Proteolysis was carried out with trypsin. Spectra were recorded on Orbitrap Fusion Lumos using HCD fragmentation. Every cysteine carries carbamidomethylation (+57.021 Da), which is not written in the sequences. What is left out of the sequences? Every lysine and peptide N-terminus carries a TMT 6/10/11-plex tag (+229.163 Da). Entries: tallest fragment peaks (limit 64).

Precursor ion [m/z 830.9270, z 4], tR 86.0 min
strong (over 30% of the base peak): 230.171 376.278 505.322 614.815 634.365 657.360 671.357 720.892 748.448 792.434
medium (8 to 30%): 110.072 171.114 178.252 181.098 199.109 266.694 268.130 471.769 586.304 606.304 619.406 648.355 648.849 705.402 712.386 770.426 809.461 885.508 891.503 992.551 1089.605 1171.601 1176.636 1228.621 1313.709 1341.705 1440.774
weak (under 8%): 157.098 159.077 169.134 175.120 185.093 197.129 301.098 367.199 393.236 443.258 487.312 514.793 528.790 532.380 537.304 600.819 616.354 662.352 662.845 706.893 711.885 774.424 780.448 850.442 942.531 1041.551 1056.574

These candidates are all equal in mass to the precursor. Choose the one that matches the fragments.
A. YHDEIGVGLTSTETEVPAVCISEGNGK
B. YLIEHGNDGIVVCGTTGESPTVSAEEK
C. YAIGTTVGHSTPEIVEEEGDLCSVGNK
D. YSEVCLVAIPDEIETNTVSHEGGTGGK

Selected: B, YLIEHGNDGIVVCGTTGESPTVSAEEK.

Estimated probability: 0.99
Peak annotations: 376.278 [y1] | 505.322 [y2] | 634.365 [y3] | 705.402 [y4] | 792.434 [y5] | 891.503 [y6] | 992.551 [y7] | 1089.605 [y8] | 1176.636 [y9] | 393.236 [b1] | 619.406 [b3] | 748.448 [b4] | 885.508 [b5] | 443.258 [b5(2+)] | 942.531 [b6] | 471.769 [b6(2+)] | 1056.574 [b7] | 528.790 [b7(2+)] | 1171.601 [b8] | 586.304 [b8(2+)] | 1228.621 [b9] | 614.815 [b9(2+)] | 1341.705 [b10] | 671.357 [b10(2+)] | 1440.774 [b11] | 720.892 [b11(2+)] | 770.426 [b12(2+)] | 850.442 [b13(2+)] | 487.312 [y2-18] | 616.354 [y3-18] | 774.424 [y5-18] | 606.304 [b9-17(2+)] | 662.352 [b10-18(2+)] | 662.845 [b10-17(2+)] | 711.885 [b11-18(2+)] | 1313.709 [a10] | 157.098 [int(SP-28)] | 159.077 [int(GT)] | 171.114 [int(GI)] | 181.098 [int(PT-18)] | 185.093 [int(SP)] | 199.109 [int(PT)] | 110.072 [immonium H] | 230.171 [intact tag] | 712.386 [b11-18(2+) isotope]